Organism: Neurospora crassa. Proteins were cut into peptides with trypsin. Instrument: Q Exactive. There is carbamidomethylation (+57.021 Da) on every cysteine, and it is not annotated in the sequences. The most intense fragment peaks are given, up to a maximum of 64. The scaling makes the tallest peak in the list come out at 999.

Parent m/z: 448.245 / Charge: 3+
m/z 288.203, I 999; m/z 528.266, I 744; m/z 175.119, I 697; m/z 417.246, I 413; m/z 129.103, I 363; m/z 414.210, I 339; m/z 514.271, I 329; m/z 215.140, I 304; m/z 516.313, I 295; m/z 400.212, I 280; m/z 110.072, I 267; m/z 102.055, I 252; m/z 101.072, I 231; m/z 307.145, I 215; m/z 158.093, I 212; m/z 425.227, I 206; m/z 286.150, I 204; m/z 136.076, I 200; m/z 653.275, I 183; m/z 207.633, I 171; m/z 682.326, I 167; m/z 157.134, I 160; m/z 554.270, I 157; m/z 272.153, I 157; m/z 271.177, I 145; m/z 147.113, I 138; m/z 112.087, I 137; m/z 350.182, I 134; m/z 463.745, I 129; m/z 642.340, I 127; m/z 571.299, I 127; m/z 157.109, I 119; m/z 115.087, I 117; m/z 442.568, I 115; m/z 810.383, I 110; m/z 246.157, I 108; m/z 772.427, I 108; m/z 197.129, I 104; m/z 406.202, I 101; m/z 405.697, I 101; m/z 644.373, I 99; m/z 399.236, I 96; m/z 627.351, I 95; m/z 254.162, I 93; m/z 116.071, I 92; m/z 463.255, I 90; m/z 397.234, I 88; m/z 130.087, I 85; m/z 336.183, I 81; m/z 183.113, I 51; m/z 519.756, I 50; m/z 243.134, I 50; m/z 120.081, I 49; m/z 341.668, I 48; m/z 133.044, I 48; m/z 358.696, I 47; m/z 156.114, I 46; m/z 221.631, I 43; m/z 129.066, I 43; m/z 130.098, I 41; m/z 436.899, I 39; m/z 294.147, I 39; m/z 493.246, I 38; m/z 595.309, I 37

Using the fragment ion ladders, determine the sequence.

Precursor: m/z 448.245; charge: 3+; neutral mass: 1341.713 Da.

Reading the y ions from the C-terminus, with water plus a proton (19.018) as the start:
y1 175.119: +156.101 = R
y2 288.203: +113.084 = L/I
y3 417.246: +129.043 = E
y4 516.313: +99.067 = V
y5 644.373: +128.060 = Q
y6 772.427: +128.054 = Q
Last y ion to whole peptide (MH+): 570.29 = a gap (residues unknown)

From these steps alone: <570.29>QQVELR. L is written for L/I.

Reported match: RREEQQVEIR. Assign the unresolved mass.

570.29: RREE, 570.287 by calculation
Its calculated mass is 1341.711 Da, and the precursor gives 1341.713.

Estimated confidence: 99%
Ions assigned: 288.203 = y2 | 528.266 = b8²⁺ | 175.119 = y1 | 417.246 = y3 | 414.210 = b6²⁺ | 215.140 = internal EI-CO | 516.313 = y4 | 102.055 = imm. E | 101.072 = imm. Q | 158.093 = y1-NH3 | 425.227 = b3-NH3 | 286.150 = b4²⁺ | 682.326 = b5-NH3 | 554.270 = b4-NH3 | 271.177 = y2-NH3 | 112.087 = imm. R-NH3 | 350.182 = b5²⁺ | 463.745 = b7²⁺ | 571.299 = b4 | 157.109 = b2²⁺ | 442.568 = parent-NH3³⁺ | 810.383 = b6-NH3 | 772.427 = y6 | 406.202 = b6-NH3²⁺ 13C | 405.697 = b6-NH3²⁺ | 644.373 = y5 | 399.236 = y3-H2O | 627.351 = y5-NH3 | 519.756 = b8-NH3²⁺ | 243.134 = internal EI | 341.668 = b5-NH3²⁺ | 221.631 = b3²⁺